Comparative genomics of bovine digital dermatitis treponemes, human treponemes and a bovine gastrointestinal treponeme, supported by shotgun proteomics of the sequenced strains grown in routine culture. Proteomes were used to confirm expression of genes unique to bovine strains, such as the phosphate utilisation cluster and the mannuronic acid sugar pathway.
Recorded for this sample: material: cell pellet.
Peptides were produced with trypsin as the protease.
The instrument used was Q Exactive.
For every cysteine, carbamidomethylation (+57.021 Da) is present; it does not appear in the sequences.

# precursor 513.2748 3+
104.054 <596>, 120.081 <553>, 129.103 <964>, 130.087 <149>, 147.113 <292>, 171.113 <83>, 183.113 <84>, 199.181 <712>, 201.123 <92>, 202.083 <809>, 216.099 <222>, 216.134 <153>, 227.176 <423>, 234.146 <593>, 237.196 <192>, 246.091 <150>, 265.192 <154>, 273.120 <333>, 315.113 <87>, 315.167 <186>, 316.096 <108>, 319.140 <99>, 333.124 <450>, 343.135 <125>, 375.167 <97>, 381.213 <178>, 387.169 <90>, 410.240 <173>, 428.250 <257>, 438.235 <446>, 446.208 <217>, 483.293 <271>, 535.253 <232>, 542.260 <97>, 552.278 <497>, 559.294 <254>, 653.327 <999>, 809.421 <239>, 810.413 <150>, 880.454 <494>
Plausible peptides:
* LLSNMVAGVTNGFSK | 99%
Modifications: none; Formula: C67H112N18O21S; Calculated mass: 1536.7970 Da; Cleavages seen: 11 of 14; Observed mass: 1536.803 Da
Peaks accounted for:
104.054 <596> <immonium M>, 120.081 <553> <immonium F>, 129.103 <964> <y1-H2O>, 130.087 <149> <y1-NH3>, 147.113 <292> <y1>, 171.113 <83> <VA internal>, 183.113 <84> <LS-H2O internal>, 199.181 <712> <a2>, 201.123 <92> <LS internal>, 202.083 <809> <SN internal>, 216.099 <222> <TN internal>, 216.134 <153> <y2-H2O>, 227.176 <423> <b2>, 234.146 <593> <y2>, 237.196 <192> <unassigned>, 246.091 <150> <NM internal>, 265.192 <154> <unassigned>, 273.120 <333> <TNG internal>, 315.113 <87> <SNM-H2O internal>, 315.167 <186> <LSN internal>, 316.096 <108> <unassigned>, 319.140 <99> <NGF internal>, 333.124 <450> <SNM internal>, 343.135 <125> <unassigned>, 375.167 <97> <unassigned>, 381.213 <178> <y3>, 387.169 <90> <unassigned>, 410.240 <173> <b4-H2O>, 428.250 <257> <b4>, 438.235 <446> <y4>, 446.208 <217> <LSNM internal>, 483.293 <271> <unassigned>, 535.253 <232> <y5-NH3>, 542.260 <97> <b5-NH3>, 552.278 <497> <y5>, 559.294 <254> <b5>, 653.327 <999> <y6>, 809.421 <239> <y8>, 810.413 <150> <unassigned>, 880.454 <494> <y9>